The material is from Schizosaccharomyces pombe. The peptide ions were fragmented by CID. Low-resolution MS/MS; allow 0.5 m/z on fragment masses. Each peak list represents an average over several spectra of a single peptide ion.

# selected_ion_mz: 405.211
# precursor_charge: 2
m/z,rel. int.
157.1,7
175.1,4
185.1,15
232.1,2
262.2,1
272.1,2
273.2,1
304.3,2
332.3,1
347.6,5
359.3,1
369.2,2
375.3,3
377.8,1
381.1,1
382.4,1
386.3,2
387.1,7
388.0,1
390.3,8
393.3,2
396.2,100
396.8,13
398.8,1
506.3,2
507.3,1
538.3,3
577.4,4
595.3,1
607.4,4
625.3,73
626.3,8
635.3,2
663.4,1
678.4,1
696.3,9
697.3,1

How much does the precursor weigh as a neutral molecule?
The value is 808.407 Da, the product of (m/z − 1.00728) and 2.

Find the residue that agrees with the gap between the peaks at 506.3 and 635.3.
That is a gap of 129.0, so it matches glutamate (E) (residue mass 129.0).

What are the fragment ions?
ion	m/z
y1	175.1
b2	185.1
b3	272.1
prec-18^2+	396.2
b5	506.3
y4	538.3
y5	625.3
y5 iso1	626.3
b6	635.3
y6	696.3
y6 iso1	697.3

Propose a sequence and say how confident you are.
LASSFER
Confidence: 99%

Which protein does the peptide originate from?
Vacuolar protein sorting-associated protein 54 (vps54, O14093), residues 637 to 643.